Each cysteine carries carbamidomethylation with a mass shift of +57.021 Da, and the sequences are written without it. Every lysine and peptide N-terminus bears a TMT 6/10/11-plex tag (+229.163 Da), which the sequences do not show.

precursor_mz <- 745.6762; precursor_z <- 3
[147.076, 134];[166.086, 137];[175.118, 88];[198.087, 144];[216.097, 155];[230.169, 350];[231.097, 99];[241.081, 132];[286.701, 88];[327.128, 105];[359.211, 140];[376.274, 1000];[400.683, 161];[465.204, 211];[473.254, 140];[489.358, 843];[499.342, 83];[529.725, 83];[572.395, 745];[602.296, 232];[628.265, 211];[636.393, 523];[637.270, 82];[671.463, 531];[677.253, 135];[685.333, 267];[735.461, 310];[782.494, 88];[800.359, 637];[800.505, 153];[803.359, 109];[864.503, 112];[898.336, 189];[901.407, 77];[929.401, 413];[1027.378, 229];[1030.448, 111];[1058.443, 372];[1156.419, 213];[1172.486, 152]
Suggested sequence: ENET(ph)DEENTEVM(ox)IK (confidence 99%)
Precursor error: +0.0 ppm
Explained intensity: 80%
Backbone bonds with an ion: 11 of 13
Protein: Regulator of nonsense transcripts 2 (UPF2, Q9HAU5)
Protein positions: 1085-1098
Taxon: Homo sapiens
Measured neutral mass: 2234.007 Da
Fragment matches:
[147.076, 134] ?;[166.086, 137] ?;[175.118, 88] ?;[198.087, 144] int. NT-H2O;[216.097, 155] int. NT;[230.169, 350] cleaved tag;[231.097, 99] int. TE;[241.081, 132] ?;[286.701, 88] ?;[327.128, 105] ?;[359.211, 140] b1;[376.274, 1000] y1;[400.683, 161] ?;[465.204, 211] ?;[473.254, 140] b2;[489.358, 843] y2;[499.342, 83] ?;[529.725, 83] ?;[572.395, 745] y3-CH4SO;[602.296, 232] b3;[628.265, 211] ?;[636.393, 523] y3;[637.270, 82] ?;[671.463, 531] y4-CH4SO;[677.253, 135] ?;[685.333, 267] b4-H3PO4;[735.461, 310] y4;[782.494, 88] ?;[800.359, 637] b5-H3PO4;[800.505, 153] y5-CH4SO;[803.359, 109] ?;[864.503, 112] y5;[898.336, 189] b5;[901.407, 77] ?;[929.401, 413] b6-H3PO4;[1027.378, 229] b6;[1030.448, 111] ?;[1058.443, 372] b7-H3PO4;[1156.419, 213] b7;[1172.486, 152] b8-H3PO4

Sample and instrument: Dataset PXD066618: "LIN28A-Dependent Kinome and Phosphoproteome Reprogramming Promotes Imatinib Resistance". Species of origin: Homo sapiens. Digestion of the proteins employed trypsin. Mass spectrometer Q Exactive Plus, fragmentation HCD.